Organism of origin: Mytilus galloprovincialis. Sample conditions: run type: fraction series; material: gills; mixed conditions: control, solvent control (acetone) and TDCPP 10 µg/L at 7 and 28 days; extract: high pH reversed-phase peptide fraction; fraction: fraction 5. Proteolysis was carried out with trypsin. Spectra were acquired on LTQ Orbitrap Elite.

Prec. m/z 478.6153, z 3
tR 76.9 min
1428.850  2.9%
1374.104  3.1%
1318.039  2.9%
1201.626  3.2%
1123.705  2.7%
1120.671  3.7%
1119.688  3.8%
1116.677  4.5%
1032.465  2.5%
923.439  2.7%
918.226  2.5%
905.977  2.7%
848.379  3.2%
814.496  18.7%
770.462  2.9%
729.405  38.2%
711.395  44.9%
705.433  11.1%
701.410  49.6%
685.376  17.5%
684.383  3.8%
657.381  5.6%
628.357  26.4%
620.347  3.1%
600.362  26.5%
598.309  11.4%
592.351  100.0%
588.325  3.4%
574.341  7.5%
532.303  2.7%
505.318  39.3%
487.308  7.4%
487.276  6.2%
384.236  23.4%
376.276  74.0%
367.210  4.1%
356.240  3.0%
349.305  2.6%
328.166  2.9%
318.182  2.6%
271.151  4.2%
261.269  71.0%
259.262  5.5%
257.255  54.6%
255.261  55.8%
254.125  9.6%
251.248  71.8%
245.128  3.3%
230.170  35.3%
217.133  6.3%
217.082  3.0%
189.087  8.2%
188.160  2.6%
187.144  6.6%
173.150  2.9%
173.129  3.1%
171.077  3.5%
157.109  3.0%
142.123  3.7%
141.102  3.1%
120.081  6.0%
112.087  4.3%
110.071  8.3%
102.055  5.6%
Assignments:
m/z 376.28: y(1) +K(tmt)
m/z 505.32: y(2) +E
m/z 592.35: y(3) +S
m/z 705.43: y(4) +L
m/z 384.24: b(3) +LNR
m/z 628.36: b(5) +PF
m/z 729.41: b(6) +T
m/z 487.31: y(2)-H2O
m/z 574.34: y(3)-H2O
m/z 367.21: b(3)-NH3
m/z 711.40: b(6)-H2O
m/z 356.24: a(3)
m/z 600.36: a(5)
m/z 701.41: a(6)
m/z 189.09: internal SE-CO
m/z 217.08: internal SE
m/z 217.13: internal PF-CO
m/z 245.13: internal PF
m/z 271.15: internal NR
m/z 102.06: imm. E
m/z 112.09: imm. R-NH3
m/z 120.08: imm. F
m/z 230.17: tag ion
Candidate peptides:
1. LNRPFTLSEK(tmt) [0.99]
Modifications: a TMT 6/10/11-plex tag on K10
Molecular formula: C62[13C]4H109N16[15N]O18
Calculated mass: 1432.8241 Da
Matched intensity: 55%
Cleavages seen: 6 of 9
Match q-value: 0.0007
From protein: Aconitate hydratase, mitochondrial (MGAL_10B008954, A0A8B6CGZ3)
Protein positions: 61-70
Neutral mass: 1432.824 Da
Order not shown by the fragments: L1-R3, P4-F5